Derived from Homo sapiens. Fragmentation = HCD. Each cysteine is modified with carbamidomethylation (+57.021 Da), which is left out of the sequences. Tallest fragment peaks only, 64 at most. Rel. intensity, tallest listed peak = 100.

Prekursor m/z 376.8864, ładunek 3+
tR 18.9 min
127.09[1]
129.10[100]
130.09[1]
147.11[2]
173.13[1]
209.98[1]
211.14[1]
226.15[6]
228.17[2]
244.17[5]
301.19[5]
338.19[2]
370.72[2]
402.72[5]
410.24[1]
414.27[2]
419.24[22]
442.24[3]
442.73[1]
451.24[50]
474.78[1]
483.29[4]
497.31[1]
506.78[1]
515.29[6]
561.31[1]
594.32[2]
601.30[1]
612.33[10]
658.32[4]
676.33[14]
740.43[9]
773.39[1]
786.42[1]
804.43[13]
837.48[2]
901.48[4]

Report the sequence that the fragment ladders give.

Precursor neutral mass is 1127.637 Da (m/z 376.8864, charge state 3+).

y series, read from the C-terminus, beginning at water plus a proton (19.018):
y1 147.11: +128.09 = K
y2 244.17: +97.06 = P
y3 301.19: +57.02 = G
y4 414.27: +113.08 = L/I
y6 676.33: +262.06 = a gap that fits D + M(+15.99) (order open)
y7 804.43: +128.10 = K
y8 901.48: +97.05 = P
Remaining mass between the last y ion and MH+: 227.16 = a gap that fits K + V (order open)

Sequence with mass gaps: [227.16]PK[262.06]LGPK. L is written for L/I.

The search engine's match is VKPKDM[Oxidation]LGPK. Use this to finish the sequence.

Gap 227.16 -> VK (227.163)
Gap 262.06 -> DM[Oxidation] (262.062)
Its calculated mass is 1127.637 Da, and the precursor gives 1127.637.

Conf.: near certain
What each peak is:
147.11,y(1)
244.17,y(2)
301.19,y(3)
414.27,y(4)
676.33,y(6)
804.43,y(7)
402.72,y(7)^2
901.48,y(8)
451.24,y(8)^2
515.29,y(9)^2
228.17,b(2)
129.10,y(1)-18
130.09,y(1)-17
226.15,y(2)-18
612.33,y(6)-64
658.32,y(6)-18
740.43,y(7)-64
786.42,y(7)-18
370.72,y(7)-64^2
837.48,y(8)-64
419.24,y(8)-64^2
442.24,y(8)-18^2
442.73,y(8)-17^2
483.29,y(9)-64^2
506.78,y(9)-17^2
211.14,b(2)-17
601.30,int. PKDM[Oxidation]L